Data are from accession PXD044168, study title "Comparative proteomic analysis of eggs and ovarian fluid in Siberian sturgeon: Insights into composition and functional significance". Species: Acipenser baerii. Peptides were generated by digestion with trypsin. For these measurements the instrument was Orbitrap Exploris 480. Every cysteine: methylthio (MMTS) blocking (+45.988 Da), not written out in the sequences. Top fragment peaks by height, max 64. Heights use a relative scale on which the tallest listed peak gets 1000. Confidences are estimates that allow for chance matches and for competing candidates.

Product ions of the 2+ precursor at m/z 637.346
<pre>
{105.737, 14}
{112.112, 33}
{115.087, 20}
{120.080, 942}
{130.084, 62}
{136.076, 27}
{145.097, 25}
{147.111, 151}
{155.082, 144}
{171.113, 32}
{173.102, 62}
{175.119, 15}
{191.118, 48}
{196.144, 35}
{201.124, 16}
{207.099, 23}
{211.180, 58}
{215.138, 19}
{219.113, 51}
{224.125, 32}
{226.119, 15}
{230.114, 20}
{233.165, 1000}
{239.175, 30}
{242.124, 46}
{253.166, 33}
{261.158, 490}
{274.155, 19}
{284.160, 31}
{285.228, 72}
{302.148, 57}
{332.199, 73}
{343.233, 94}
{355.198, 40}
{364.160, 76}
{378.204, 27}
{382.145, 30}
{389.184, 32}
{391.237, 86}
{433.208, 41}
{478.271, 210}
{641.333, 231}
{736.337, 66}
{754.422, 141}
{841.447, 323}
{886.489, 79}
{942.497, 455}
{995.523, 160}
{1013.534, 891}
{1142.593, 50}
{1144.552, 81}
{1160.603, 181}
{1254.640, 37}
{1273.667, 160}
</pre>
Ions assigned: immonium F 120.080, y1-NH3 130.084, immonium Y 136.076, y1 147.111, internal-FA-CO 191.118, internal-SL 201.124, internal-FA 219.113, a2 233.165, b2 261.158, b3 332.199, internal-YSM 382.145, y3 391.237, y4 478.271, y5 641.333, y6 754.422, y7 841.447, y8 942.497, y9-H2O 995.523, y9 1013.534, y10-H2O 1142.593, y10 1160.603
Likeliest peptide: LFATSLYSMIK - 99%
Mods: none | Formula: C60H96N12O16S | Monoisotopic mass: 1272.6788 Da | Backbone bonds with an ion: 9 of 10 | Measured neutral mass: 1272.677 Da | Residues the ladder does not order: M9-I10